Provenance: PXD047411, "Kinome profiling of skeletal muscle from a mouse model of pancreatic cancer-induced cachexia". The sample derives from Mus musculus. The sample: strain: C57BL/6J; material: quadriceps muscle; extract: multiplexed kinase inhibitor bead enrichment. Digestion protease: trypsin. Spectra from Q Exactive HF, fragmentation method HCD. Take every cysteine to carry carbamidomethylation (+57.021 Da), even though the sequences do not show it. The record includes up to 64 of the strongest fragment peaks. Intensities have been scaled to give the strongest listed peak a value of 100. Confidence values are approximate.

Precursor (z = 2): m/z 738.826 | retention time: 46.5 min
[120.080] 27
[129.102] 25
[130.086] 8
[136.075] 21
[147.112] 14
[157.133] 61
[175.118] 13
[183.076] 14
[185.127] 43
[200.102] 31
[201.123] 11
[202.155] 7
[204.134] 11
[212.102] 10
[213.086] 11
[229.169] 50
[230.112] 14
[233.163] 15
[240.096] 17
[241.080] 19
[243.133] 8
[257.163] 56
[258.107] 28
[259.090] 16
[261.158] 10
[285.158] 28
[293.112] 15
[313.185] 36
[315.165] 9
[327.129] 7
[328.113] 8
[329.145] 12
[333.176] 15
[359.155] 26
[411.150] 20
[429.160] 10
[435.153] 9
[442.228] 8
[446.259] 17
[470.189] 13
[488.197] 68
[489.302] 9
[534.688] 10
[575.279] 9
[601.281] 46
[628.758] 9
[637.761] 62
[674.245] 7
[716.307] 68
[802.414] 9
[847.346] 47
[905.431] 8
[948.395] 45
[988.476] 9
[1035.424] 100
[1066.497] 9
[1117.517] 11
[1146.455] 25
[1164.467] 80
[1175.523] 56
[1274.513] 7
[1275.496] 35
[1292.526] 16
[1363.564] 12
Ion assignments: y1 +K 147.112 | y3 +N[Ammonia-loss]D 359.155 | y4 +E 488.197 | y5 +I 601.281 | y6 +D 716.307 | y7 +M 847.346 | y8 +T 948.395 | y9 +S 1035.424 | y10 +E 1164.467 | y11 +Q 1292.526 | y12 +A 1363.564 | b2 +LA 185.127 | b3 +Q 313.185 | b4 +E 442.228 | y1-H2O 129.102 | y1-NH3 130.086 | y4-H2O 470.189 | y10-H2O 1146.455 | y11-H2O 1274.513 | y11-NH3 1275.496 | y11-H2O++ 637.761 | a2 157.133 | int. AQ 200.102 | int. QE-CO 230.112 | int. QE-H2O 240.096 | int. IE 243.133 | int. QE 258.107 | int. AQE 329.145 | int. STMD 435.153
Candidate sequences:
* LAQESTMDIEN[Ammonia-loss]DK 75%
* something unlisted 25%
Observed mass: 1475.637 Da